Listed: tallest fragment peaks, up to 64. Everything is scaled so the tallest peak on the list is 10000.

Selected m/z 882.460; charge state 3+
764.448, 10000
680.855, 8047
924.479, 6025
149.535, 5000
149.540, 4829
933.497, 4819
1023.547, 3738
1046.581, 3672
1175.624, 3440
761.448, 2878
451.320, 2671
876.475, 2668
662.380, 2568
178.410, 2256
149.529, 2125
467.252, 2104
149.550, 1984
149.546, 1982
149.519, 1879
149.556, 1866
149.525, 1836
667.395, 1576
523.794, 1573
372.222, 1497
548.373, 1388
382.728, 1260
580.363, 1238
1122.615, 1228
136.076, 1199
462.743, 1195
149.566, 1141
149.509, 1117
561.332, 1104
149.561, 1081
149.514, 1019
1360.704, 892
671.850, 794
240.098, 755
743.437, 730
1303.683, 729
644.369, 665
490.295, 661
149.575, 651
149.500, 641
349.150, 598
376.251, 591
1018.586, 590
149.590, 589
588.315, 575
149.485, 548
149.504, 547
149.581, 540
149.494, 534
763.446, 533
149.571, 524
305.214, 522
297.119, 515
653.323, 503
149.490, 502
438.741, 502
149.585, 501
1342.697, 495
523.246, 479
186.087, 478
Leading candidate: (+304.21)-ANATVDGLEQGYVVC(+57.02)PSEK(+304.21)
Confidence: 99%
PTMs: a TMTpro tag on the N-terminus, carbamidomethylation on C15 and a TMTpro tag on K19
Chemical formula: C102[13C]14H187N25[15N]4O38S
Monoisotopic mass: 2644.3664 Da
Explained intensity: 53%
Bond coverage: 18 of 18
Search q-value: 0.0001
Taxon: Homo sapiens
Measured neutral mass: 2644.358 Da
Order taken from the database: none
Fragment ions:
m/z 764.448: y4+
m/z 924.479: y5+
m/z 933.497: b7+
m/z 1023.547: y6+
m/z 1046.581: b8+
m/z 1175.624: b9+
m/z 761.448: b5+
m/z 451.320: y1+
m/z 876.475: b6+
m/z 662.380: b4+
m/z 667.395: y3+
m/z 382.728: y4++
m/z 580.363: y2+
m/z 1122.615: y7+
m/z 136.076: imm. Y
m/z 462.743: y5++
m/z 561.332: b3+
m/z 1360.704: b11+
m/z 671.850: y9++
m/z 743.437: b5-H2O+
m/z 1303.683: b10+
m/z 644.369: b4-H2O+
m/z 490.295: b2+
m/z 349.150: internal QGY
m/z 376.251: b1+
m/z 1018.586: a8+
m/z 305.214: cleaved tag
m/z 1342.697: y9+
m/z 186.087: internal NA

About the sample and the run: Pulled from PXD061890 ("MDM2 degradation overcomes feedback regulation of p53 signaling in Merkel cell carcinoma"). This one is from Homo sapiens. The enzyme used for digestion was trypsin. Recorded with HCD fragmentation (instrument: Orbitrap Fusion Lumos).